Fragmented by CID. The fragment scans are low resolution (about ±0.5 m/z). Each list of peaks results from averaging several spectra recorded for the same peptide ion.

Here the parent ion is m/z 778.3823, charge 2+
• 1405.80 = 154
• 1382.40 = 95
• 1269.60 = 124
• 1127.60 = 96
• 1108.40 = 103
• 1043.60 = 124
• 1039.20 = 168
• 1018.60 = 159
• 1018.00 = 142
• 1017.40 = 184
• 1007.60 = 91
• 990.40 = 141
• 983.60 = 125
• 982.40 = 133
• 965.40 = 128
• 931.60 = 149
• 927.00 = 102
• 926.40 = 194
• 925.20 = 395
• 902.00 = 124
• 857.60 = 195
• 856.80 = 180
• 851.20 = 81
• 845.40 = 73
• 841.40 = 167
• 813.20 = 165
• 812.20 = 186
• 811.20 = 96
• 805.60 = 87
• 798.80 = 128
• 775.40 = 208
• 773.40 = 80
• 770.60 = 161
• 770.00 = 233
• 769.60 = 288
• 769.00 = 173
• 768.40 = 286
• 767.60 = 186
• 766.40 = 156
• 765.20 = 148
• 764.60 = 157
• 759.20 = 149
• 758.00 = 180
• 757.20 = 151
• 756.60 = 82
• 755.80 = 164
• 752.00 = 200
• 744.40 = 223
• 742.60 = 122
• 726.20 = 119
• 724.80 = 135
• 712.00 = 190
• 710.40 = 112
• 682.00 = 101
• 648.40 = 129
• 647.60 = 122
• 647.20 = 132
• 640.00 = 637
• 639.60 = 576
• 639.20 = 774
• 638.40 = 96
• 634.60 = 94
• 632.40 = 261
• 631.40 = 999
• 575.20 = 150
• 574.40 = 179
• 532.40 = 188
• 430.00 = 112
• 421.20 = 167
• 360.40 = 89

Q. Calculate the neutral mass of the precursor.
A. The value is 1554.750 Da, the product of (m/z − 1.00728) and 2.

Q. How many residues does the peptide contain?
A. Number of residues: 14.

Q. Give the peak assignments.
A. 574.40 -> y6, 631.40 -> y7, 744.40 -> y8, 857.60 -> y9, 1017.40 -> y10, 639.20 -> y12^2, 812.20 -> b6, 925.20 -> b7, 982.40 -> b8, 1039.20 -> b9, 1108.40 -> b10-H2O, 769.60 -> parent-H2O^2, 632.40 -> y7 iso1

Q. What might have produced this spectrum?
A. YDPYC[Carbamidomethyl]LIGGSAALR, confident, 99%